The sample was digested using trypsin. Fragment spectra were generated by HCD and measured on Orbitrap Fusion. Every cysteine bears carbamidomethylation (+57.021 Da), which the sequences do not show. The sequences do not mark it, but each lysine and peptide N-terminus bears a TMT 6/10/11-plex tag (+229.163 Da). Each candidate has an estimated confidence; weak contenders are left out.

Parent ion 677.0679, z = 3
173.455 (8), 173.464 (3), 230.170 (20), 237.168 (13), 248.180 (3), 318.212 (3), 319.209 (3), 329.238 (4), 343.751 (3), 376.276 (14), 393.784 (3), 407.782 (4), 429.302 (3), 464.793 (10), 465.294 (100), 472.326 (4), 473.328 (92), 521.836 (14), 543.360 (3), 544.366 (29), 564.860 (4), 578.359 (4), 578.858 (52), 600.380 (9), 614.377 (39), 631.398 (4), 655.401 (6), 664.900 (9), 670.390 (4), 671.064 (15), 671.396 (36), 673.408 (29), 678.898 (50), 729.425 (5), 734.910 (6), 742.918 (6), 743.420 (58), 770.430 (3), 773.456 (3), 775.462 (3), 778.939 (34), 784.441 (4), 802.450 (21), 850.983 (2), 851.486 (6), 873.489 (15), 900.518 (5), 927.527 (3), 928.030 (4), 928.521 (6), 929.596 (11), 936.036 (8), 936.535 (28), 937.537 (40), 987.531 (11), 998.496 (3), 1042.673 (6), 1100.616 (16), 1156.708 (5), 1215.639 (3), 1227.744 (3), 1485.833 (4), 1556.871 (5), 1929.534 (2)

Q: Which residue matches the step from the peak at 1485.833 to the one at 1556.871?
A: The step is 71.038; alanine (A) has residue mass 71.037 and matches it.

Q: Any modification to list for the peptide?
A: No, none to report.

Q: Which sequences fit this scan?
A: VKGADINAEEAPK, probability 0.99

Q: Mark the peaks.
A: y1 = 376.276 | y2 = 473.328 | y2²⁺ = 237.168 | y3 = 544.366 | y4 = 673.408 | y5 = 802.450 | y6 = 873.489 | y7 = 987.531 | y8 = 1100.616 | y9 = 1215.639 | y12²⁺ = 850.983 | b1 = 329.238 | b2²⁺ = 343.751 | b4²⁺ = 407.782 | b5²⁺ = 465.294 | b6 = 1042.673 | b6²⁺ = 521.836 | b7 = 1156.708 | b7²⁺ = 578.858 | b8 = 1227.744 | b8²⁺ = 614.377 | b9²⁺ = 678.898 | b10 = 1485.833 | b10²⁺ = 743.420 | b11 = 1556.871 | b11²⁺ = 778.939 | y4-H2O = 655.401 | y5-H2O = 784.441 | b9-NH3²⁺ = 670.390 | b10-NH3²⁺ = 734.910 | b11-NH3²⁺ = 770.430 | prec-H2O³⁺ = 671.064 | prec-NH3³⁺ = 671.396 | cleaved tag = 230.170

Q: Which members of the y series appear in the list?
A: y1, y2, y3, y4, y5, y6, y7, y8, y9 and y12.

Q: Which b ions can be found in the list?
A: b1, b2, b4, b5, b6, b7, b8, b9, b10 and b11.